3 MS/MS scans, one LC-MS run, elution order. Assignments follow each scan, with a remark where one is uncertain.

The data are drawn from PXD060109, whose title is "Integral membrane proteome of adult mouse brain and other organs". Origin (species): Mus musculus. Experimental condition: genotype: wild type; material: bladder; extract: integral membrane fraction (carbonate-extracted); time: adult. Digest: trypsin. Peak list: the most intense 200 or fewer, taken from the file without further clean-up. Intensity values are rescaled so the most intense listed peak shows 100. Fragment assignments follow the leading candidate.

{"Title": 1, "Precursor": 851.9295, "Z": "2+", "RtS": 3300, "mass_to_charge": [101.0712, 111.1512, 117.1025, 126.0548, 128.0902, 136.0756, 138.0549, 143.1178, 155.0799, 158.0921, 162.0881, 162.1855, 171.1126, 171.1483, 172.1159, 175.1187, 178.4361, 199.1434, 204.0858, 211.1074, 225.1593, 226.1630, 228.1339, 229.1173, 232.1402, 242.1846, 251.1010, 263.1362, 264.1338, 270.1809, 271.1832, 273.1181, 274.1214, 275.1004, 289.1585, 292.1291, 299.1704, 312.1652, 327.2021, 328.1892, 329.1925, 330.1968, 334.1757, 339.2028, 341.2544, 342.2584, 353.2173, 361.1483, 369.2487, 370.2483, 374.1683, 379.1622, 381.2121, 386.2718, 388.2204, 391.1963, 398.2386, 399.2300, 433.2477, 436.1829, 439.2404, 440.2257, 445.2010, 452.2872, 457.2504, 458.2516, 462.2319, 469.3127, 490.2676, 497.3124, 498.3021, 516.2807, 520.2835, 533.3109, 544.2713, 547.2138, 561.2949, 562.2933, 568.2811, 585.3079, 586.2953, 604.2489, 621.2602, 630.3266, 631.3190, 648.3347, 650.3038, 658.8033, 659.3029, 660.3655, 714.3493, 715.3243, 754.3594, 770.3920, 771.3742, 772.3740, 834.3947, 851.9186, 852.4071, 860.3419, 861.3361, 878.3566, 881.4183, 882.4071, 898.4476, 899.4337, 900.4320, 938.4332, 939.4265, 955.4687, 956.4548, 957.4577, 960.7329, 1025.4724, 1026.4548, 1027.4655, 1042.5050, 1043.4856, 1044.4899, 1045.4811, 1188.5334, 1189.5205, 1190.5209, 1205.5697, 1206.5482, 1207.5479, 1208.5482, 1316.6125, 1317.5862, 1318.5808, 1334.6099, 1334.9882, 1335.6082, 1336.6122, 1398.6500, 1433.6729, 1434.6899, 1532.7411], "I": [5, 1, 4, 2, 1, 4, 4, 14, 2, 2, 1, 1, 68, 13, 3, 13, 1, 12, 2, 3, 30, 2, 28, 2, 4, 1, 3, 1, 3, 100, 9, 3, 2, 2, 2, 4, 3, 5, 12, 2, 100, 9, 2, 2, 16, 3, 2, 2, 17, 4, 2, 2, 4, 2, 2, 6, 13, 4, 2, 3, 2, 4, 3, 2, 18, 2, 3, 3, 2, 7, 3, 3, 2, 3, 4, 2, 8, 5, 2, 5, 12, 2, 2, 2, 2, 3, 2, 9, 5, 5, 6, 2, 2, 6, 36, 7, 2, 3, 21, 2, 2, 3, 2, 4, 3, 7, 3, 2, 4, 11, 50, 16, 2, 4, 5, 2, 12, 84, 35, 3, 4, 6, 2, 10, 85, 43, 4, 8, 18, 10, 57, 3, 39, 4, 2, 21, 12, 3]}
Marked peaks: 175.12 is y1 +R | 232.14 is y2 +G | 329.19 is y3 +P | 457.25 is y4 +Q | 585.31 is y5 +Q | 714.35 is y6 +Q(deam) | 771.37 is y7 +G | 899.43 is y8 +Q | 956.45 is y9 +G | 1043.49 is y10 +S | 1206.55 is y11 +Y | 1334.61 is y12 +Q | 1433.67 is y13 +V | 1532.74 is y14 +V | 171.11 is b2 +VA | 270.18 is b3 +V | 369.25 is b4 +V | 497.31 is b5 +Q | 660.37 is b6 +Y | 158.09 is y1-NH3 | 312.17 is y3-NH3 | 439.24 is y4-H2O | 440.23 is y4-NH3 | 568.28 is y5-NH3 | 882.41 is y8-NH3 | 939.43 is y9-NH3 | 1025.47 is y10-H2O | 1026.45 is y10-NH3 | 1188.53 is y11-H2O | 1189.52 is y11-NH3 | 1317.59 is y12-NH3 | 658.80 is y12-H2O++ | 143.12 is a2 | 242.18 is a3 | 341.25 is a4 | 469.31 is a5 | 155.08 is int PG | 171.15 is int VV-CO | 199.14 is int VV | 228.13 is int VQ | 251.10 is int YS | 264.13 is int QY-CO | 273.12 is int SGQ | 292.13 is int QY | 327.20 is int VVQ | 361.15 is int QYS-H2O | 379.16 is int QYS | 391.20 is int VQY | 398.24 is int AVVQ | 436.18 is int QYSG | 490.27 is int VVQY | 101.07 is immonium Q | 136.08 is immonium Y | 172.12 is b2 iso1 | 271.18 is b3 iso1 | 330.20 is y3 iso1 | 342.26 is a4 iso1 | 370.25 is b4 iso1 | 458.25 is y4 iso1 | 659.30 is y12-H2O++ iso1 | 772.37 is y7 iso1 | 900.43 is y8 iso1 | 957.46 is y9 iso1 | 1027.47 is y10-NH3 iso1 | 1044.49 is y10 iso1 | 1190.52 is y11-NH3 iso1 | 1207.55 is y11 iso1 | 1208.55 is y11 iso2 | 1318.58 is y12-NH3 iso1 | 1335.61 is y12 iso1 | 1336.61 is y12 iso2
Putative IDs:
- VAVVQYSGQGQ(deam)QQPGR	possible
- VAVVQYSGQGQQ(deam)QPGR	possible
The fragments leave the site open.

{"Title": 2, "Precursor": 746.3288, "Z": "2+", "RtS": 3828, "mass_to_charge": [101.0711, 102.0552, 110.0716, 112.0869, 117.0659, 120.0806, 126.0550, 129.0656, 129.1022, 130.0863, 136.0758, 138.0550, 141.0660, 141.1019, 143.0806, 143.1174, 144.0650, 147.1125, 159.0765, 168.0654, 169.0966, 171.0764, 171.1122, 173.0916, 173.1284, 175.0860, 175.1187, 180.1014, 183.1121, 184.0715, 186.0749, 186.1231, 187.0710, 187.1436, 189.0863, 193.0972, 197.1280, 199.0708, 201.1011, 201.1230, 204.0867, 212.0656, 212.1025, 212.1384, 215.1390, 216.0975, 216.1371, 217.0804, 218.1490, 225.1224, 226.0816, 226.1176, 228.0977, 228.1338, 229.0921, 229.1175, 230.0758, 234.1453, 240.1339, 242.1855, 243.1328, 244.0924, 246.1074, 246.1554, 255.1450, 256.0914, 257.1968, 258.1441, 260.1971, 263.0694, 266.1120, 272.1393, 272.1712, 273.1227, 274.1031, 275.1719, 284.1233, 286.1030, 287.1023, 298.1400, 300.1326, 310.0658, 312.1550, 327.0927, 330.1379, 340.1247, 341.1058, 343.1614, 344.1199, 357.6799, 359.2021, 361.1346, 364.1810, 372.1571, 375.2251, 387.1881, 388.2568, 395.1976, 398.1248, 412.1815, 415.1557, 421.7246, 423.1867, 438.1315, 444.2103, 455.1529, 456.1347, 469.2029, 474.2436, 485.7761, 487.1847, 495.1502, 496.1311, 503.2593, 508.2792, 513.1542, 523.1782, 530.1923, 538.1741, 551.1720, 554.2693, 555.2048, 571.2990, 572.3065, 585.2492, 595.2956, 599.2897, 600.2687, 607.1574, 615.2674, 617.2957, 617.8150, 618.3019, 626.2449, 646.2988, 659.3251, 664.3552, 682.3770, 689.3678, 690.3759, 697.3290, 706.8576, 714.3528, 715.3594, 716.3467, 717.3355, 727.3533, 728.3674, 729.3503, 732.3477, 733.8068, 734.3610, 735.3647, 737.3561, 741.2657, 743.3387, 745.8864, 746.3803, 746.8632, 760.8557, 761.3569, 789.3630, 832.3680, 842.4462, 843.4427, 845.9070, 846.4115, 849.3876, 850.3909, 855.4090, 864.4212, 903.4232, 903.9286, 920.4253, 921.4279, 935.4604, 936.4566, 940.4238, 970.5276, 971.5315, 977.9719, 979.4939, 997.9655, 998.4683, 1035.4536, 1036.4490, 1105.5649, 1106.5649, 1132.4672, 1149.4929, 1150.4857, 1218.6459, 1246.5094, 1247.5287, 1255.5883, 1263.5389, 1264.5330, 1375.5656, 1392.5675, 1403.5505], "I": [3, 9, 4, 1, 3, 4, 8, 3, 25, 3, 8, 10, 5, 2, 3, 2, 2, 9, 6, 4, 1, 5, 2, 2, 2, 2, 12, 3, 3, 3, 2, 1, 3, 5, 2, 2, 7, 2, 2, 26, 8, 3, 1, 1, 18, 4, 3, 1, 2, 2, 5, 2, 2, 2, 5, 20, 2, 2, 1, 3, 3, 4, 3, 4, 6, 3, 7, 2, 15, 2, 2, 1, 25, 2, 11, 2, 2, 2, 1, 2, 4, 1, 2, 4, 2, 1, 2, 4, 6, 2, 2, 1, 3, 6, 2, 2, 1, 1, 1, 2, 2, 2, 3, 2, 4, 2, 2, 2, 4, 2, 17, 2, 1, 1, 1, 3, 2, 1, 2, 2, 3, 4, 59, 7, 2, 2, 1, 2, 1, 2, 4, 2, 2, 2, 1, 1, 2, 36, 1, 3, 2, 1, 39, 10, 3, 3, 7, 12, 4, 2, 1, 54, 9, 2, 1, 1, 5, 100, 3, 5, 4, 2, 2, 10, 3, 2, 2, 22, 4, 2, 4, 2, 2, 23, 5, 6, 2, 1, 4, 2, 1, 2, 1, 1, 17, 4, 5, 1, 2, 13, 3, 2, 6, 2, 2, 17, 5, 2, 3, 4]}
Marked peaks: 175.12 is y1 +R | 272.17 is y2 +P | 474.24 is y3 +W(ox) | 571.30 is y4 +P | 734.36 is y5 +Y | 849.39 is y6 +D | 920.43 is y7 +A | 1035.45 is y8 +D | 1149.49 is y9 +N | 1263.54 is y10 +N | 1392.57 is y11 +E | 229.12 is b2 +VE | 343.16 is b3 +N | 255.15 is y2-NH3 | 554.27 is y4-NH3 | 717.34 is y5-NH3 | 832.37 is y6-NH3 | 1132.47 is y9-NH3 | 1246.51 is y10-NH3 | 1375.57 is y11-NH3 | 555.20 is b5-NH3 | 626.24 is b6-NH3 | 741.27 is b7-NH3 | 201.12 is a2 | 159.08 is int DA-CO | 187.07 is int DA | 216.10 is int EN-CO | 226.08 is int EN-H2O | 229.09 is int NN | 230.08 is int ND | 244.09 is int EN | 272.14 is int PW(ox)-CO | 300.13 is int PW(ox) | 344.12 is int NND | 415.16 is int NNDA | 102.06 is immonium E | 112.09 is immonium R-NH3 | 136.08 is immonium Y | 572.31 is y4 iso1 | 735.36 is y5 iso1 | 850.39 is y6 iso1 | 921.43 is y7 iso1 | 1036.45 is y8 iso1 | 1264.53 is y10 iso1
Putative IDs:
- VENNDADYPW(ox)PR	likely
- VENNDADYP(ox)WPR	unlikely
The fragments leave the site open.

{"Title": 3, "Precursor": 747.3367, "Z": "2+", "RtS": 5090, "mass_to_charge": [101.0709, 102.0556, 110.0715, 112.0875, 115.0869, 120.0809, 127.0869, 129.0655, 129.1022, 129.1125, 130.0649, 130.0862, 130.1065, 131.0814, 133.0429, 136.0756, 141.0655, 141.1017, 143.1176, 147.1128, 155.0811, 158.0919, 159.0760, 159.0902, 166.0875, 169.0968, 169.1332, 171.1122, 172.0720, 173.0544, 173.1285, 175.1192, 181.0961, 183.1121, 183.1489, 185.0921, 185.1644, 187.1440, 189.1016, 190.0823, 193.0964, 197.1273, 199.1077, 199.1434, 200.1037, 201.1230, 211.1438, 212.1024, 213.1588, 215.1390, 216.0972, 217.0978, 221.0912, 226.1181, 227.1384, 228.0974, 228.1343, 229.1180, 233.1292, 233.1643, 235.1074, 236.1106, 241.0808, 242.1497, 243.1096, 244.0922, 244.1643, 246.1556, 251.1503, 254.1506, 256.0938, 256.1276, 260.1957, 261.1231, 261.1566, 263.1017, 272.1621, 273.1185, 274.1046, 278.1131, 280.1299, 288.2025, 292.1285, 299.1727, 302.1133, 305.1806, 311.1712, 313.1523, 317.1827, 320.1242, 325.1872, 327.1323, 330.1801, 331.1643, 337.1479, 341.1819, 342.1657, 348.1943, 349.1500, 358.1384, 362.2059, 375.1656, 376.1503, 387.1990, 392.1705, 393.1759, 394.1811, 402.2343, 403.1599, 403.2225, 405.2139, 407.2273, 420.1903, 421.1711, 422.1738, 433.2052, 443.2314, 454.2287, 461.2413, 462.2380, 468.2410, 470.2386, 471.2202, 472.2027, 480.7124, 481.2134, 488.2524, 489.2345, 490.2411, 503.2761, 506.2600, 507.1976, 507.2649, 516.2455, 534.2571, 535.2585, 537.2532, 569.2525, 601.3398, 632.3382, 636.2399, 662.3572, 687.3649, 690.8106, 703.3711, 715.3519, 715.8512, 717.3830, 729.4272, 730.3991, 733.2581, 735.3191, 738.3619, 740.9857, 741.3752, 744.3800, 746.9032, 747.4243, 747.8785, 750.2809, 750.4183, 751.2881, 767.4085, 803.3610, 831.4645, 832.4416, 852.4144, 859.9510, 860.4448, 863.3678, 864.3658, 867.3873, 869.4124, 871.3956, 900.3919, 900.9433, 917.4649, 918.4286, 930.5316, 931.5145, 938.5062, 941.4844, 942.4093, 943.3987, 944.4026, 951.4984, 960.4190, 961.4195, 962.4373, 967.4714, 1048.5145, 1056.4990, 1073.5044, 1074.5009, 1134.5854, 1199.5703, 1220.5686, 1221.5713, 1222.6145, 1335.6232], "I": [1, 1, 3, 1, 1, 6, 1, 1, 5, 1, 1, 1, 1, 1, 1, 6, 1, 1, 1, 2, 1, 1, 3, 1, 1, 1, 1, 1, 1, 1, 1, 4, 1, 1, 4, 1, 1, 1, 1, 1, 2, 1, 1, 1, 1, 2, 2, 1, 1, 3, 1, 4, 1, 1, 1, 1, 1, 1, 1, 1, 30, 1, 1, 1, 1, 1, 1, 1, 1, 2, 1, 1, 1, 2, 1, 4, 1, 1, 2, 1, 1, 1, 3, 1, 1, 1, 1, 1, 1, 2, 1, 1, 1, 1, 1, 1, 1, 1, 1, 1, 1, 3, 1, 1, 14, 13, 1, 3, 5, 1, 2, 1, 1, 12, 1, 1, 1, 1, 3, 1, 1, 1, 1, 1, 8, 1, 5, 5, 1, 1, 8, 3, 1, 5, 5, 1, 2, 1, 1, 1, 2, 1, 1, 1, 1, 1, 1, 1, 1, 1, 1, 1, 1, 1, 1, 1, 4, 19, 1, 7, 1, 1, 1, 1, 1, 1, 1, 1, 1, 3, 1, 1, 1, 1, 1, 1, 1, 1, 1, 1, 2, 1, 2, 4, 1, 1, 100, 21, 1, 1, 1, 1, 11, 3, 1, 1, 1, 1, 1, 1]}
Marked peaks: 175.12 is y1 +R | 392.17 is y3 +GC(cam) | 507.20 is y4 +D | 636.24 is y5 +E | 750.28 is y6 +N | 863.37 is y7 +I | 960.42 is y8 +P | 480.71 is y8++ | 1073.50 is y9 +I | 537.25 is y9++ | 1220.57 is y10 +F | 159.08 is b2 +TG | 274.10 is b3 +N(deam) | 421.17 is b4 +F | 534.26 is b5 +I | 158.09 is y1-NH3 | 733.26 is y6-NH3 | 942.41 is y8-H2O | 943.40 is y8-NH3 | 472.20 is y8-NH3++ | 141.07 is b2-H2O | 256.09 is b3-H2O | 403.16 is b4-H2O | 516.25 is b5-H2O | 131.08 is a2 | 393.18 is a4 | 506.26 is a5 | 173.05 is int GN(deam) | 183.15 is int IP-CO | 211.14 is int IP | 216.10 is int NE-CO | 228.13 is int IN | 235.11 is int N(deam)F-CO | 244.09 is int NE | 263.10 is int N(deam)F | 320.12 is int GN(deam)F | 325.19 is int PIN | 433.21 is int GN(deam)FI | 454.23 is int PINE | 569.25 is int PINED | 102.06 is immonium E | 112.09 is immonium R-NH3 | 120.08 is immonium F | 129.11 is immonium R | 133.04 is immonium C(cam) | 236.11 is int N(deam)F-CO iso1 | 394.18 is a4 iso1 | 422.17 is b4 iso1 | 481.21 is y8++ iso1 | 507.26 is a5 iso1 | 535.26 is b5 iso1 | 751.29 is y6 iso1 | 864.37 is y7 iso1 | 944.40 is y8-NH3 iso1 | 961.42 is y8 iso1 | 1074.50 is y9 iso1 | 1221.57 is y10 iso1
Putative IDs:
- TGN(deam)FIPINEDGC(cam)R	confident
Residues the ladder does not order: T1-G2, G11-C12